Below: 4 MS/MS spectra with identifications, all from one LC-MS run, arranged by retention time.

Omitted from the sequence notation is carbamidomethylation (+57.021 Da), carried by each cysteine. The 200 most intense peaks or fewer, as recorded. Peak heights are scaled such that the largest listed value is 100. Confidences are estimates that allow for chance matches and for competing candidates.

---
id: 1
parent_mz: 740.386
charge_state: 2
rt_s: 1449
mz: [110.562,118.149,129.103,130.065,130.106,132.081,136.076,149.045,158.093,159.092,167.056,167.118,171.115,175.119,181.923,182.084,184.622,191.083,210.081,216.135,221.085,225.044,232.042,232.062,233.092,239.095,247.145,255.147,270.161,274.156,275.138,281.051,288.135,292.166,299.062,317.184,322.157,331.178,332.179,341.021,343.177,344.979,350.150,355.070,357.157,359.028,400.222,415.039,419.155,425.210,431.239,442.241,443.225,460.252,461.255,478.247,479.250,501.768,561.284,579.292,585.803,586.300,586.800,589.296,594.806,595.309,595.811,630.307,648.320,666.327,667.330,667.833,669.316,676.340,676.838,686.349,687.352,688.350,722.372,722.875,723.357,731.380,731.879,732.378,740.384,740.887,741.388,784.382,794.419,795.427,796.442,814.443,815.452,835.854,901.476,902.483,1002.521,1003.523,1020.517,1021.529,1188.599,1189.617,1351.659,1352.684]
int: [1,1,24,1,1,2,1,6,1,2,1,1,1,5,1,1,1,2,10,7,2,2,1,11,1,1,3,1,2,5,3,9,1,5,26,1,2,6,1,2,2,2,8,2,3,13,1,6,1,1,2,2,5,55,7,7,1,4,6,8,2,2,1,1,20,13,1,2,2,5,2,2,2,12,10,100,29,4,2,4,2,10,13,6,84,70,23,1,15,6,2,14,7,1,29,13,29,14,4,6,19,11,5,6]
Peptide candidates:
1) KYWTSKPEPSTR: 99%
Theoretical neutral mass: 1478.7518 Da
Cleavages seen: 9 of 11
Order taken from the database: P9-T11
Labelled peaks: [(136.08, "imm Y"), (158.09, "y1-NH3"), (159.09, "imm W"), (175.12, "y1"), (216.14, "internal SK"), (274.16, "b2-H2O"), (275.14, "b2-NH3"), (288.14, "internal WT"), (292.17, "b2"), (317.18, "internal TSK"), (322.16, "internal YW-CO"), (350.15, "internal YW"), (442.24, "y4-H2O"), (443.23, "y4-NH3"), (460.25, "y4"), (461.26, "y4 M+1"), (478.25, "b3"), (479.25, "b3 M+1"), (501.77, "y9(2+)"), (561.28, "b4-H2O"), (579.29, "b4"), (585.80, "y10-H2O(2+)"), (586.30, "y10-H2O(2+) M+1"), (586.80, "y10-H2O(2+) M+2"), (589.30, "y5"), (594.81, "y10(2+)"), (595.31, "y10(2+) M+1"), (595.81, "y10(2+) M+2"), (648.32, "b5-H2O"), (666.33, "b5"), (667.33, "b5 M+1"), (669.32, "y6-NH3"), (676.34, "y11(2+)"), (676.84, "y11(2+) M+1"), (686.35, "y6"), (687.35, "y6 M+1"), (688.35, "y6 M+2"), (731.38, "precursor-H2O(2+)"), (731.88, "precursor-NH3(2+)"), (732.38, "precursor-NH3(2+) M+1"), (740.38, "precursor(2+)"), (740.89, "precursor(2+) M+1"), (741.39, "precursor(2+) M+2"), (794.42, "b6"), (795.43, "b6 M+1"), (814.44, "y7"), (815.45, "y7 M+1"), (901.48, "y8"), (902.48, "y8 M+1"), (1002.52, "y9"), (1003.52, "y9 M+1"), (1020.52, "b8"), (1021.53, "b8 M+1"), (1188.60, "y10"), (1351.66, "y11")]

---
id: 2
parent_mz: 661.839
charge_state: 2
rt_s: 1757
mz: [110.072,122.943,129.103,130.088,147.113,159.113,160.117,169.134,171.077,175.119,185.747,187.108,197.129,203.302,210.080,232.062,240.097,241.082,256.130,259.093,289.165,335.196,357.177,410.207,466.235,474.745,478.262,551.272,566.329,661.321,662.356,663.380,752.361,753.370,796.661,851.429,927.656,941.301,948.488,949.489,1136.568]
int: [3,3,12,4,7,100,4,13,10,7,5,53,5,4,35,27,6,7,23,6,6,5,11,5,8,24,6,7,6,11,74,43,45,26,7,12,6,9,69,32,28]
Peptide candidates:
1) SVSTPVSAQMTSK: 99%
Theoretical neutral mass: 1321.6548 Da
Cleavages seen: 7 of 12
Protein: Breast cancer type 2 susceptibility protein (BRCA2, P51587)
Taxon: Homo sapiens
Order taken from the database: S1-V2, S3-T4, S7-Q9, T11-S12
Labelled peaks: [(129.10, "y1-H2O"), (130.09, "y1-NH3"), (147.11, "y1"), (159.11, "a2"), (160.12, "a2 M+1"), (169.13, "internal PV-CO"), (187.11, "b2"), (197.13, "internal PV"), (256.13, "b3-H2O"), (335.20, "y3"), (357.18, "b4-H2O"), (466.24, "y4"), (474.75, "y9(2+)"), (752.36, "y7"), (753.37, "y7 M+1"), (851.43, "y8"), (948.49, "y9"), (949.49, "y9 M+1"), (1136.57, "y11")]

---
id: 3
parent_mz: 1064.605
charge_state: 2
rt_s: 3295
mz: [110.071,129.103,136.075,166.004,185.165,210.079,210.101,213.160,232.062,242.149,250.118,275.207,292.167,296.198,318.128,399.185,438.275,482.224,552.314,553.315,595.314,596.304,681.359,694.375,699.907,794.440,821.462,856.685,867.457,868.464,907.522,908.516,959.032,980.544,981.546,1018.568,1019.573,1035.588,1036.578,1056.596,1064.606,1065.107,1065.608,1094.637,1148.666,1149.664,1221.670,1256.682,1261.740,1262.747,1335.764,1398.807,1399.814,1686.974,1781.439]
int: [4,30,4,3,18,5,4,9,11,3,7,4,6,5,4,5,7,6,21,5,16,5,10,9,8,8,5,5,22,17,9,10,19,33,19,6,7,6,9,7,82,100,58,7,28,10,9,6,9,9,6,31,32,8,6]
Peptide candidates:
1) VITESTVHLIQLLENYKK: 99%
Theoretical neutral mass: 2127.1940 Da
Cleavages seen: 11 of 17
Order taken from the database: V1-I2, T3-V7
Labelled peaks: [(110.07, "imm H"), (129.10, "y1-H2O"), (136.08, "imm Y"), (185.17, "a2"), (213.16, "b2"), (242.15, "internal IQ"), (275.21, "y2"), (292.17, "internal YK"), (296.20, "b3-H2O"), (318.13, "internal TES"), (438.28, "y3"), (552.31, "y4"), (553.32, "y4 M+1"), (681.36, "y5"), (699.91, "y11(2+)"), (794.44, "y6"), (867.46, "b8"), (868.46, "b8 M+1"), (907.52, "y7"), (980.54, "b9"), (981.55, "b9 M+1"), (1018.57, "y8-NH3"), (1019.57, "y8-NH3 M+1"), (1035.59, "y8"), (1064.61, "precursor(2+)"), (1065.11, "precursor(2+) M+1"), (1065.61, "precursor(2+) M+2"), (1148.67, "y9"), (1149.66, "y9 M+1"), (1221.67, "b11"), (1261.74, "y10"), (1262.75, "y10 M+1"), (1398.81, "y11"), (1399.81, "y11 M+1")]

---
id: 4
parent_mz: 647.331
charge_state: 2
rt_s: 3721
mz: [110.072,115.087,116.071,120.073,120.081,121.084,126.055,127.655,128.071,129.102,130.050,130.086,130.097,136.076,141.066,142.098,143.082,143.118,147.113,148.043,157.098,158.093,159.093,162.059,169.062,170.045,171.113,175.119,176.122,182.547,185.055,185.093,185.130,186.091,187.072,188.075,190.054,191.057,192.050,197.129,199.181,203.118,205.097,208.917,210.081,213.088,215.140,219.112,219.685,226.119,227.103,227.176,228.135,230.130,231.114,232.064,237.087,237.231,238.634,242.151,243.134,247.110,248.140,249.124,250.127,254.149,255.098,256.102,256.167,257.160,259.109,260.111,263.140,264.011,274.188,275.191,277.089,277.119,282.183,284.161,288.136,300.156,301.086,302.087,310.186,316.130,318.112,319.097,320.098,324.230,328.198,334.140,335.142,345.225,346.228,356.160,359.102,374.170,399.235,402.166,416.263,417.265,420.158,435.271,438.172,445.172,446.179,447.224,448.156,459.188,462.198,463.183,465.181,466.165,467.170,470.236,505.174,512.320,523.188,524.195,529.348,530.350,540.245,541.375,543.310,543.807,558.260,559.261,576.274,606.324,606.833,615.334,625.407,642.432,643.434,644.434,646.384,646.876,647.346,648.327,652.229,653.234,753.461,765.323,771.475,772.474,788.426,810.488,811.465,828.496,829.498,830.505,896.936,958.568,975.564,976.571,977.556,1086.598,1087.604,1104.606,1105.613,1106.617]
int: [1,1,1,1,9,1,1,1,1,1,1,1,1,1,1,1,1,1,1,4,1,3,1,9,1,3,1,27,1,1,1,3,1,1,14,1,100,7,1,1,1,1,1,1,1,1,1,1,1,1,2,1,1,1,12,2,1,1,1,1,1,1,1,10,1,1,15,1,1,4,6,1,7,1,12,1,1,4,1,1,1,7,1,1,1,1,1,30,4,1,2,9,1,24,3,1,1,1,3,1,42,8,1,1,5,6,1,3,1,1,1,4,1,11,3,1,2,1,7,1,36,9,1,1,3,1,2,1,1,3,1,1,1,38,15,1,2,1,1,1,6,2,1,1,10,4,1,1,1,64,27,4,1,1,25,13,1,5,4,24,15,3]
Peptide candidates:
1) [+43.0058]-M[+15.9949]QFGELLAAVR: 90%
Theoretical neutral mass: 1292.6547 Da
Cleavages seen: 9 of 10
Order taken from the database: M1-Q2
Labelled peaks: [(115.09, "internal AA-CO"), (120.08, "imm F"), (121.08, "imm F M+1"), (143.08, "internal AA"), (143.12, "internal AV-CO"), (158.09, "y1-NH3"), (169.06, "internal GE-H2O"), (171.11, "internal AV"), (175.12, "y1"), (176.12, "y1 M+1"), (185.13, "internal LA"), (187.07, "internal GE"), (188.08, "internal GE M+1"), (199.18, "internal LL-CO"), (205.10, "internal FG"), (215.14, "internal EL-CO"), (227.18, "internal LL"), (242.15, "internal AAV"), (243.13, "internal EL"), (256.17, "internal LAA"), (257.16, "y2-NH3"), (274.19, "y2"), (275.19, "y2 M+1"), (300.16, "internal GEL"), (316.13, "internal FGE-H2O"), (328.20, "y3-NH3"), (334.14, "internal FGE"), (335.14, "internal FGE M+1"), (345.23, "y3"), (346.23, "y3 M+1"), (399.24, "y4-NH3"), (416.26, "y4"), (417.27, "y4 M+1"), (447.22, "internal FGEL"), (462.20, "internal QFGE"), (512.32, "y5-NH3"), (529.35, "y5"), (530.35, "y5 M+1"), (543.31, "y10-H2O(2+)"), (543.81, "y10-H2O(2+) M+1"), (615.33, "precursor-CH4SO(2+)"), (625.41, "y6-NH3"), (642.43, "y6"), (643.43, "y6 M+1"), (644.43, "y6 M+2"), (753.46, "y7-H2O"), (765.32, "b6"), (771.48, "y7"), (772.47, "y7 M+1"), (810.49, "y8-H2O"), (811.47, "y8-NH3"), (828.50, "y8"), (829.50, "y8 M+1"), (830.51, "y8 M+2"), (975.56, "y9"), (976.57, "y9 M+1"), (1086.60, "y10-NH3"), (1087.60, "y10-NH3 M+1")]

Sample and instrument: The sample analysed here came from Homo sapiens. Digest: trypsin. Fragmentation method: HCD.